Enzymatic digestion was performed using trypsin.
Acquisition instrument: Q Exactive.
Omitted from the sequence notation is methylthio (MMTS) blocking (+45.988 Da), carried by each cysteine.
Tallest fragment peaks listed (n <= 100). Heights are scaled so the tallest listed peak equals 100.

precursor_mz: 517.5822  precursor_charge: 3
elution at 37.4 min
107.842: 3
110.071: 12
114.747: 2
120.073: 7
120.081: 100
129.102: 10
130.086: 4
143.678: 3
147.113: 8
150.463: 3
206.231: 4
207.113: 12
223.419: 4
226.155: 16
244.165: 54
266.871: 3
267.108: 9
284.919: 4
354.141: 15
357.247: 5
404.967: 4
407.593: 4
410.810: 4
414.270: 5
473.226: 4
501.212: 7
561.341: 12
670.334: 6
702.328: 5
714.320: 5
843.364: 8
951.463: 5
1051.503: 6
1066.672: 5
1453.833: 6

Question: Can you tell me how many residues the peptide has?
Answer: Length: 13 residues.

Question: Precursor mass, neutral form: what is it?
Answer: The expression (m/z − 1.00728) × 3 evaluates to 1549.725 Da.

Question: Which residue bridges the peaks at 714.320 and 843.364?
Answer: The spacing comes out at 129.044. That corresponds to glutamate (E), residue mass 129.043.

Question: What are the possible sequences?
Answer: FSEHVNEM[+15.9949]FGLPK
Confidence in the match: 0.99

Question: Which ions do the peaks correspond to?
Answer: {"120.081": "imm(F)", "244.165": "y(2)", "226.155": "y(2)-H2O", "354.141": "internal SEH", "110.071": "imm(H)", "561.341": "y(5)", "207.113": "a(2)", "129.102": "y(1)-H2O", "267.108": "internal EH", "843.364": "b(7)", "147.113": "y(1)", "501.212": "b(4)", "670.334": "y(12)-CH4SO++", "951.463": "y(8)", "357.247": "y(3)", "702.328": "y(12)++", "414.270": "y(4)", "714.320": "b(6)", "130.086": "y(1)-NH3"}

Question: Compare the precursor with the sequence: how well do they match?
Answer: Theory gives m/z 517.5818; the error is then +0.8 ppm.